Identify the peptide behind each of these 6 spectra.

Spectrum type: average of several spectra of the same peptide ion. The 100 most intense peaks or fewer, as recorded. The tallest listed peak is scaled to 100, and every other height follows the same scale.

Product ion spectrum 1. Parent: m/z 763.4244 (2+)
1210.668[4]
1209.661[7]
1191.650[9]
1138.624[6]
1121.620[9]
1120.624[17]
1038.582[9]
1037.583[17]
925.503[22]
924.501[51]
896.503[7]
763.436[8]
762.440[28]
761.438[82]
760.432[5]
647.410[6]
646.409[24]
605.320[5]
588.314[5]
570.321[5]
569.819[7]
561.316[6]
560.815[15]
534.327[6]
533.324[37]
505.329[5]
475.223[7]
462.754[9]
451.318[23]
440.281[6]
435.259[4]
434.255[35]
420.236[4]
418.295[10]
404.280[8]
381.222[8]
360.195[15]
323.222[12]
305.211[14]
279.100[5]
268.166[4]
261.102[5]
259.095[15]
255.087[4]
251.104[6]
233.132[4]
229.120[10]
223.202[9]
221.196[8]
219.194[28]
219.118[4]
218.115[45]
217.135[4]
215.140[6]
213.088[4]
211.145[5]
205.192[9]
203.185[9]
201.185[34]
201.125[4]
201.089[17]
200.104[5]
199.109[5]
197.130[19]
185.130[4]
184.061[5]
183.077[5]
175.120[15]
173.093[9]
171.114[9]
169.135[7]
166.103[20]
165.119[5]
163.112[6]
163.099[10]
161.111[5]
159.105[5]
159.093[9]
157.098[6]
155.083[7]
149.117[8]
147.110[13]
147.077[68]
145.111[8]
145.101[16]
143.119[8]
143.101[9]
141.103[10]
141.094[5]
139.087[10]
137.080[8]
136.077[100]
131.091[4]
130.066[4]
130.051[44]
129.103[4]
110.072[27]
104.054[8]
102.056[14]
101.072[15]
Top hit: (+304.21)-EVIDYLTAVAQ
Posterior probability: 0.99
Share of listed intensity explained: 62% | Source protein: Protein UshA (ushA, P07024) | Residues whose order the peaks leave open: none
Assignments: y1 (147.077); y2 (218.115); b1 (434.255); b2 (533.324); b3 (646.409); b4 (761.438); b5 (924.501); b6 (1037.583); b7 (1138.624); b8 (1209.661); y1-NH3 (130.051); y2-H2O (200.104); y2-NH3 (201.089); b7-H2O (1120.624); b8-H2O (1191.650); a2 (505.329); a5 (896.503); prec++ (763.436); int AV-CO (143.119); int TA-CO (145.101); int TA-H2O (155.083); int AV (171.114); int TA (173.093); int LT-H2O (197.130); int ID-CO (201.125); int LT (215.140); int ID (229.120); int DY-CO (251.104); int DY (279.100); imm(Q) (101.072); imm(E) (102.056); imm(Y) (136.077); intact tag (305.211); imm(Y) 13C (137.080); y2 13C (219.118); b1 13C (435.259); b2 13C (534.327); b3 13C (647.410); b4 13C (762.440); b5 13C (925.503); b6 13C (1038.582); b7-H2O 13C (1121.620); b8 13C (1210.668)

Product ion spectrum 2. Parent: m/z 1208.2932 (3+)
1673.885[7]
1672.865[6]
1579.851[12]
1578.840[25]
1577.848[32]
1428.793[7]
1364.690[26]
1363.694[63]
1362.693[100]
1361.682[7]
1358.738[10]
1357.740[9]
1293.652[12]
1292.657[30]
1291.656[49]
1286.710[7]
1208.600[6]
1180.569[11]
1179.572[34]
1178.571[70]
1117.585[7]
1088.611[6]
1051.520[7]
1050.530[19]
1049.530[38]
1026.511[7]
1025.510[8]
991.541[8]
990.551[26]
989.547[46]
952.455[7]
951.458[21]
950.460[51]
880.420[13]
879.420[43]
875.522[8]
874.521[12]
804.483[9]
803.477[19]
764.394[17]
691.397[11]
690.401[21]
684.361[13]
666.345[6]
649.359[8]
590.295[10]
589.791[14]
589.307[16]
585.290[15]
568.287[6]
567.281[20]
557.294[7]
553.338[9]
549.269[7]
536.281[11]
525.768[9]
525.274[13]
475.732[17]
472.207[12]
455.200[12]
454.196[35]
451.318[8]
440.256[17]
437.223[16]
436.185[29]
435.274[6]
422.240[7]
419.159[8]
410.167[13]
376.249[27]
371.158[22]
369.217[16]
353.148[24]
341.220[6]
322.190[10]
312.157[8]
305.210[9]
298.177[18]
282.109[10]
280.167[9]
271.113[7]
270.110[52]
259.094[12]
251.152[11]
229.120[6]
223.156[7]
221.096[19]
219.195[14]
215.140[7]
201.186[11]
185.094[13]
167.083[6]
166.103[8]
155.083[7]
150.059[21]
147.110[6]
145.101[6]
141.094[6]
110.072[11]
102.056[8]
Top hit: (+304.21)-AC(+57.02)LDDAVELAPGDTTLVPTGLAIHIADPSLAAM
Posterior probability: 0.99
Share of listed intensity explained: 62% | Residues whose order the peaks leave open: P11-V17, P18-I23, H24-D27, P28-A31
Assignments: y1 (150.059); y2 (221.096); y6 (589.307); y10 (1025.510); y16 (1577.848); b1 (376.249); b2 (536.281); b3 (649.359); b4 (764.394); b5 (879.420); b6 (950.460); b7 (1049.530); b8 (1178.571); b9 (1291.656); b10 (1362.693); int PGD (270.110); int VPT-H2O (280.167); int VPT (298.177); int AIH (322.190); int PTGL (369.217); int PGDT (371.158); int LAIH (435.274); int HIAD (437.223); int PTGLA (440.256); int PGDTT (472.207); int PTGLAI (553.338); int PGDTTL (585.290); imm(E) (102.056); imm(H) (110.072); intact tag (305.210); int PGD 13C (271.113); b5 13C (880.420); b6 13C (951.458); b6 13C2 (952.455); y10 13C (1026.511); b7 13C (1050.530); b7 13C2 (1051.520); b8 13C (1179.572); b8 13C2 (1180.569); b9 13C (1292.657); b9 13C2 (1293.652); b10 13C (1363.694); b10 13C2 (1364.690); y16 13C (1578.840); y16 13C2 (1579.851)

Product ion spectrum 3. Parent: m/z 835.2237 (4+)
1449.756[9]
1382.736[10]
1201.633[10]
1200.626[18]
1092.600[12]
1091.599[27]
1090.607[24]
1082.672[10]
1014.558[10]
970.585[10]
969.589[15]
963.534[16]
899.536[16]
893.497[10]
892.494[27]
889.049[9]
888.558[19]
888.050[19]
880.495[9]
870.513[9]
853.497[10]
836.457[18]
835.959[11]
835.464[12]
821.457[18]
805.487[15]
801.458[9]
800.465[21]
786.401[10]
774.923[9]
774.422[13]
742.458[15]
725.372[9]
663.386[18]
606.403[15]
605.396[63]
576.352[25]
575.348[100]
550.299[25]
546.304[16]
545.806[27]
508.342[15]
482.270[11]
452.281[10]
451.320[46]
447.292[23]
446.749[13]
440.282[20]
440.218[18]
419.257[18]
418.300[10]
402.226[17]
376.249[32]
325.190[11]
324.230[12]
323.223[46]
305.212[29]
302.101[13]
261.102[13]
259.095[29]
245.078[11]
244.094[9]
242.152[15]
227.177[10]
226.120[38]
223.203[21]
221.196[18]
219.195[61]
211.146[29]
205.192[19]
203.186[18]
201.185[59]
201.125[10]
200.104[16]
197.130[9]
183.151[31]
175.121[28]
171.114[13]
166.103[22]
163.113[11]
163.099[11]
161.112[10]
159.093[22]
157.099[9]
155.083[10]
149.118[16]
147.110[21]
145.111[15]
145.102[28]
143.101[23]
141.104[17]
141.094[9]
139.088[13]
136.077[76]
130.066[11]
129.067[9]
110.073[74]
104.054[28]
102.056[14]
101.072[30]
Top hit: (+304.21)-AAQPQVDEGLSYPLLQQLLVQHPGK(+304.21)
Posterior probability: 0.99
Share of listed intensity explained: 40% | Source protein: Bifunctional aspartokinase/homoserine dehydrogenase 2 (metL, P00562) | Residues whose order the peaks leave open: P4-Q5, E8-G9, L10-Y12, P13-L18
Assignments: y1 (451.320); y2 (508.342); y3 (605.396); y4 (742.458); y5 (870.513); y6 (969.589); y7 (1082.672); y13++ (888.050); b1 (376.249); b2 (447.292); b3 (575.348); b5 (800.465); b6 (899.536); b7 (1014.558); b9 (1200.626); y5-NH3 (853.497); b11-H2O (1382.736); int DEG (302.101); int PLL (324.230); int PQV (325.190); int PQVD (440.218); imm(Q) (101.072); imm(E) (102.056); imm(H) (110.073); imm(Y) (136.077); intact tag (305.212); b3 13C (576.352); y3 13C (606.403); b5 13C (801.458); y13++ 13C (888.558); y13++ 13C2 (889.049); y6 13C (970.585); b9 13C (1201.633)

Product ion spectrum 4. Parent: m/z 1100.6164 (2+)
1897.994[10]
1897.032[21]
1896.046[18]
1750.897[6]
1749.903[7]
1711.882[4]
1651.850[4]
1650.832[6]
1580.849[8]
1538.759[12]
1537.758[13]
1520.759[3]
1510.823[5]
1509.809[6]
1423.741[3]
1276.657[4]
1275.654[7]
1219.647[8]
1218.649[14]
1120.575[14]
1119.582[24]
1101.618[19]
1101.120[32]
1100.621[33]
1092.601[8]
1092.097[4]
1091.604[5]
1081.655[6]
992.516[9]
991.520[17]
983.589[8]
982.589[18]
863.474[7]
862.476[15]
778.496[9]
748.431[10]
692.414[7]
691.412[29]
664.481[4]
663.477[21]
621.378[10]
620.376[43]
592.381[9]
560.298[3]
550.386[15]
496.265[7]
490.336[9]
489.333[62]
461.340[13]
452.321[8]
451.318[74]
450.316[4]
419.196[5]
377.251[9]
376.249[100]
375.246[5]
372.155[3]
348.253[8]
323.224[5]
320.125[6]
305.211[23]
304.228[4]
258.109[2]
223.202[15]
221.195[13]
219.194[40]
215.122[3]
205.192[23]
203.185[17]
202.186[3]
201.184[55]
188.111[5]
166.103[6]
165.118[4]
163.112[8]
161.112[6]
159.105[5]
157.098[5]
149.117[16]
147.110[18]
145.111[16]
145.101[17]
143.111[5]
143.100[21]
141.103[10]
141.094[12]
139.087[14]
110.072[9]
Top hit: (+304.21)-ALMAGNEQVGFDLVK(+304.21)
Posterior probability: 0.99
Share of listed intensity explained: 66% | Source protein: Deoxyribose-phosphate aldolase (deoC, P0A6L0) | Residues whose order the peaks leave open: none
Assignments: y1 (451.318); y2 (550.386); y3 (663.477); y4 (778.496); y6 (982.589); y7 (1081.655); y11 (1509.809); y12 (1580.849); y13 (1711.882); b1 (376.249); b2 (489.333); b3 (620.376); b4 (691.412); b5 (748.431); b6 (862.476); b7 (991.520); b8 (1119.582); b9 (1218.649); b10 (1275.654); b12 (1537.758); b13 (1650.832); b14 (1749.903); b12-NH3 (1520.759); a1 (348.253); a2 (461.340); a3 (592.381); prec-H2O++ (1091.604); prec++ (1100.621); int VG (157.098); int EQ (258.109); int GFD (320.125); int NEQ (372.155); int VGFD (419.196); intact tag (305.211); b1 13C (377.251); y1 13C (452.321); b2 13C (490.336); b3 13C (621.378); y3 13C (664.481); b4 13C (692.414); b6 13C (863.474); y6 13C (983.589); b7 13C (992.516); prec-H2O++ 13C (1092.097); prec-H2O++ 13C2 (1092.601); prec++ 13C (1101.120); prec++ 13C2 (1101.618); b8 13C (1120.575); b9 13C (1219.647); b10 13C (1276.657); y11 13C (1510.823); b12 13C (1538.759); b13 13C (1651.850); b14 13C (1750.897)

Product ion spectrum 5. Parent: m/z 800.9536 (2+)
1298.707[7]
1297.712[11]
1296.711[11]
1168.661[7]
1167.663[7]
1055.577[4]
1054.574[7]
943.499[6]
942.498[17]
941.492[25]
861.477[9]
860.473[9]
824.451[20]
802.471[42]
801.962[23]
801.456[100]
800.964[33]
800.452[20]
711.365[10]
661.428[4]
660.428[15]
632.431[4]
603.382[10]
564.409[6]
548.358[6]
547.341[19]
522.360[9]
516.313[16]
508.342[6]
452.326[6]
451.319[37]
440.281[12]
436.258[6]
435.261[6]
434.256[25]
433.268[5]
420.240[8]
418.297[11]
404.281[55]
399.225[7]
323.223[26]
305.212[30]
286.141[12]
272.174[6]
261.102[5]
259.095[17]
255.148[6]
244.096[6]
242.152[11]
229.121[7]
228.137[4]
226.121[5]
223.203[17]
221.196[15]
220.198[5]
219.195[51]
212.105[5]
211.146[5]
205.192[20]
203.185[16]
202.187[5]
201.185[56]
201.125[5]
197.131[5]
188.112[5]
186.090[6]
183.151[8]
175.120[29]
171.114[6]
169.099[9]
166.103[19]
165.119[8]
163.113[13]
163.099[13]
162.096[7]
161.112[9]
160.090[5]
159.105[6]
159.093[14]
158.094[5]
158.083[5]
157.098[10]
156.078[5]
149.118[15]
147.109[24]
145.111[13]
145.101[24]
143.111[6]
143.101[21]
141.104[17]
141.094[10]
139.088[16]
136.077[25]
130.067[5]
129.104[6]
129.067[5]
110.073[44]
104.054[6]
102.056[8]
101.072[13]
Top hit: (+304.21)-ELIPGSELWPR
Posterior probability: 0.90
Share of listed intensity explained: 19% | Source protein: Phosphoribosylformylglycinamidine synthase (purL, P15254) | Residues whose order the peaks leave open: P4-W9
Assignments: y1 (175.120); y2 (272.174); y8 (941.492); y9 (1054.574); y10 (1167.663); b1 (434.256); b2 (547.341); b3 (660.428); y1-NH3 (158.094); y2-NH3 (255.148); a3 (632.431); prec++ (800.964); imm(E) (102.056); imm(W) (159.093); intact tag (305.212); b1 13C (435.261); b3 13C (661.428); y8 13C (942.498); y8 13C2 (943.499); y9 13C (1055.577); y10 13C (1168.661)

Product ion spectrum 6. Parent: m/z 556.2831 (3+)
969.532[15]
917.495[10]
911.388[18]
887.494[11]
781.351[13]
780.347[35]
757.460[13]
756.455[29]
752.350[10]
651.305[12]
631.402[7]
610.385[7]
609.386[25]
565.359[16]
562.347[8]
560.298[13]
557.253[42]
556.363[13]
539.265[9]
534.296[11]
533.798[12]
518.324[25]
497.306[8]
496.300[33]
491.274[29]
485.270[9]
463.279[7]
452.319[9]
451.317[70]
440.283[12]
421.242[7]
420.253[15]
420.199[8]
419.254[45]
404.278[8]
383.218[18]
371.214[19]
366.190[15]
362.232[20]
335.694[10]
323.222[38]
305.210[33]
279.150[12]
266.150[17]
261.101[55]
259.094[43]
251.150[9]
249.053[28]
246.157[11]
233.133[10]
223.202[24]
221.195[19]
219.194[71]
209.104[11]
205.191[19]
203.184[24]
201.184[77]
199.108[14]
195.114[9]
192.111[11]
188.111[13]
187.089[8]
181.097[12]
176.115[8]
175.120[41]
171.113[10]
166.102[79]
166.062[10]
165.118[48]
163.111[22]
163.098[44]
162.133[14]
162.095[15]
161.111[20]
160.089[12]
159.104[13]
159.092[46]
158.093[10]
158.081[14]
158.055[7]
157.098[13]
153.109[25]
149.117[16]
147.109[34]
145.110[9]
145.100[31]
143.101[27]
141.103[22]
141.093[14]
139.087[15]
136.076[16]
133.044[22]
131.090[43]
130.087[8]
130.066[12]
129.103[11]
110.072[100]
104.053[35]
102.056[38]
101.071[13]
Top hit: (+304.21)-GEC(+57.02)EMFIIHAR
Posterior probability: 0.99
Share of listed intensity explained: 28% | Source protein: tRNA-dihydrouridine(20/20a) synthase (dusA, P32695) | Residues whose order the peaks leave open: none
Assignments: y1 (175.120); y2 (246.157); y3 (383.218); y3++ (192.111); y4 (496.300); y5 (609.386); y6 (756.455); y7 (887.494); b1 (362.232); b2 (491.274); b3 (651.305); b4 (780.347); b5 (911.388); y1-NH3 (158.093); y3-NH3 (366.190); a2 (463.279); a4 (752.350); imm(E) (102.056); imm(M) (104.053); imm(H) (110.072); imm(C(cam)) (133.044); intact tag (305.210); y4 13C (497.306); y5 13C (610.385); y6 13C (757.460); b4 13C (781.351)

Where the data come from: The sample comes from Escherichia coli. Fragmentation by HCD.